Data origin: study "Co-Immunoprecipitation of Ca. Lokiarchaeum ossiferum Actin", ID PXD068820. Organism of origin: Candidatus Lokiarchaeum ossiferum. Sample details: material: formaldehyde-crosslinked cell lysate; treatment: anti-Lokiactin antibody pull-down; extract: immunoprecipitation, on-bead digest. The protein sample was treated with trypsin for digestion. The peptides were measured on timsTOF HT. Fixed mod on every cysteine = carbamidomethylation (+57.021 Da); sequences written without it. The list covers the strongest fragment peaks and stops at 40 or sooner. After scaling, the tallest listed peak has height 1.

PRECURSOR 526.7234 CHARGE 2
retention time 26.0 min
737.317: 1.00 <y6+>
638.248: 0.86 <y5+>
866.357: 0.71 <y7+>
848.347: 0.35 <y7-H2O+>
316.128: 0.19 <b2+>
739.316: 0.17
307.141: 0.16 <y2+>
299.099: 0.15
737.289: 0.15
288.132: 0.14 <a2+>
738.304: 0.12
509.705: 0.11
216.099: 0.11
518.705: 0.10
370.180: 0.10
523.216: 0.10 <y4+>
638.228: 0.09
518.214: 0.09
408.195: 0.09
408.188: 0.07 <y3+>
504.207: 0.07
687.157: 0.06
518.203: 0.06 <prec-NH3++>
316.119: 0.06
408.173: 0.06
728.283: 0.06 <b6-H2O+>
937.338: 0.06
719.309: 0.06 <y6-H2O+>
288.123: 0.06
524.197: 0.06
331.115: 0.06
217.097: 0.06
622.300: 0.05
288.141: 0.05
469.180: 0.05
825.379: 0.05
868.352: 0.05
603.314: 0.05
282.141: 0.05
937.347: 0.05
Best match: WEVDDTCK
P(correct): 0.99
Modifications: only the fixed ones
Calculated monoisotopic mass: 1051.4281 Da
Protein: Uncharacterized protein (NEF87_004536, A0ABY6HXJ6)
Residues: 64-71
Taxon: Candidatus Lokiarchaeum
Order not fixed by the main ion series: C7-K8